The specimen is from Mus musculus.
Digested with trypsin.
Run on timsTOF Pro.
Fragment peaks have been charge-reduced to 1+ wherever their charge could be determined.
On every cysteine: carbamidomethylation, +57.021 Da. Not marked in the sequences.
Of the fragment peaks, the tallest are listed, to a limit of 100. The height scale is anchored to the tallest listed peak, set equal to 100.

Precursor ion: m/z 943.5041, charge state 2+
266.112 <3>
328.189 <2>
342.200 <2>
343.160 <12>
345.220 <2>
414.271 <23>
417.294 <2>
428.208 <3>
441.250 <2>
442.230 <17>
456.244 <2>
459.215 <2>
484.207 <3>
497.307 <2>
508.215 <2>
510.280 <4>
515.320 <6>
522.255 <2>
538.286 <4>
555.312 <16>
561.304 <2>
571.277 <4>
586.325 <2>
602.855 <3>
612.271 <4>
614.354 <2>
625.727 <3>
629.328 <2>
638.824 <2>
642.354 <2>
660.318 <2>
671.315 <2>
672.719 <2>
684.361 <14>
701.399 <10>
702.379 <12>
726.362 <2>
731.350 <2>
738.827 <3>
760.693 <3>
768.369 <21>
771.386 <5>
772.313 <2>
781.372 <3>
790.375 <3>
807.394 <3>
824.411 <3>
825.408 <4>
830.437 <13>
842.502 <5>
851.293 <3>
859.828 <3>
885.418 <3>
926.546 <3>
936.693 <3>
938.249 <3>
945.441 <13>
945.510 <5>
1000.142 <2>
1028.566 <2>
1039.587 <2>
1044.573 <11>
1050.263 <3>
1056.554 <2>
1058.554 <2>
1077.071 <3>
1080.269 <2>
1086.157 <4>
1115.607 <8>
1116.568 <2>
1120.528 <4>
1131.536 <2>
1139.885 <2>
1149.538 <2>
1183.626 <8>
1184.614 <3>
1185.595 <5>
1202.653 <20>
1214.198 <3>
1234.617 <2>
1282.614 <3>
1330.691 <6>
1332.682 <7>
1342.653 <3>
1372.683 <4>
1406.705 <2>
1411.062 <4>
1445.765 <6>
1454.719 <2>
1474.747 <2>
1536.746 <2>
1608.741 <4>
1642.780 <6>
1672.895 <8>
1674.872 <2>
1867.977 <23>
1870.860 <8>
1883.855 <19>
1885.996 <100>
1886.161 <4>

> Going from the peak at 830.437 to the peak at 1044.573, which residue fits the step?
Gap of 214.136 observed, consistent with residue mass 214.132 for lysine (K) with hydroxyisobutyrylation.

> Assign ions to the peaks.
| m/z | ion |
|---|---|
| 414.27 | y4 |
| 515.32 | y5 +T |
| 701.40 | y6 +W |
| 830.44 | y7 +E |
| 1044.57 | y8 +K[hydroxyisobutyryl] |
| 1115.61 | y9 +A |
| 1202.65 | y10 +S |
| 1672.90 | y14 |
| 343.16 | b3 +NVE |
| 442.23 | b4 +V |
| 555.31 | b5 +I |
| 684.36 | b6 +E |
| 771.39 | b7 +S |
| 1056.55 | b9 +AK[hydroxyisobutyryl] |
| 1185.60 | b10 +E |
| 497.31 | y5-18 |
| 1184.61 | y10-18 |
| 538.29 | b5-17 |
| 824.41 | b8-18 |
| 825.41 | b8-17 |
| 1454.72 | b12-18 |
| 1028.57 | a9 |
| 1886.00 | parent |
| 328.19 | VEV internal |
| 342.20 | EVI internal |

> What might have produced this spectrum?
NVEVIESAK[hydroxyisobutyryl]EWTPLGK (prob. 90%)

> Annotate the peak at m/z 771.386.
At m/z 771.386 the ion is b7, which denotes the first 7 residues (NVEVIES), charge 1+.